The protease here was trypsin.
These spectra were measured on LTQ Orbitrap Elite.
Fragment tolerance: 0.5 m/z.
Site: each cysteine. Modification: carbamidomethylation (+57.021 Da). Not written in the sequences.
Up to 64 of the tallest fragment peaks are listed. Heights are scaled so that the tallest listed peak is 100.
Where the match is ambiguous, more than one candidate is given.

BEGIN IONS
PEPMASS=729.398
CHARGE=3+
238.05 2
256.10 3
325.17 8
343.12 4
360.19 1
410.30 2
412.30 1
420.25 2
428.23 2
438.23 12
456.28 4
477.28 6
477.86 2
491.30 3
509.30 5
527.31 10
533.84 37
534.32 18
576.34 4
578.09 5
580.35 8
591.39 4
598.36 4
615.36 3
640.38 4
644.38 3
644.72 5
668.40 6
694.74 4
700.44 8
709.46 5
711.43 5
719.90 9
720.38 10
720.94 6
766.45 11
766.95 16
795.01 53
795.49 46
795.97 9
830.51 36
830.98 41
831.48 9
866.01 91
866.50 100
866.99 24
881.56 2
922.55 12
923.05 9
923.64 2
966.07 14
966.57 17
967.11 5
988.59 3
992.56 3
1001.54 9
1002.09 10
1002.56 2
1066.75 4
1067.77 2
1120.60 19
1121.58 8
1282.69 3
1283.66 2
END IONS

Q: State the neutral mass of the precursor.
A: The neutral mass is 2185.172 Da, from (m/z − 1.00728) × 3.

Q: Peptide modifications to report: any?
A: No modification to report.

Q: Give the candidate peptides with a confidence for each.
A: SPASIAAGGGHVDLPGRVQAGLR
Match confidence: 99%

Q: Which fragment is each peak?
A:
866.01	y18²⁺
795.01	y16²⁺
533.84	y10²⁺
830.51	y17²⁺
1120.60	b13
966.07	y20²⁺
922.55	y19²⁺
438.23	b5-H2O
766.45	y15²⁺
527.31	b6
1001.54	y21²⁺
580.35	b7-H2O
325.17	b4-H2O
1121.58	b13 iso1
477.28	y9²⁺
509.30	b6-H2O
709.46	y13²⁺
1066.75	y10
591.39	y11²⁺
343.12	b4
598.36	b7
456.28	b5
992.56	y21-H2O²⁺
256.10	b3
238.05	b3-H2O
1067.77	y10 iso1

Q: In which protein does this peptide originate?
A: Transporter (BAE27_05725, A0A1E7YNU2), residues 205 to 227.

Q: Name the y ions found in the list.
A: y9, y10, y11, y13, y15, y16, y17, y18, y19, y20 and y21.

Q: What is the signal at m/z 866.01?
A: The annotation at m/z 866.01 is y18²⁺, which stands for the last 18 residues (AAGGGHVDLPGRVQAGLR), charge 2+.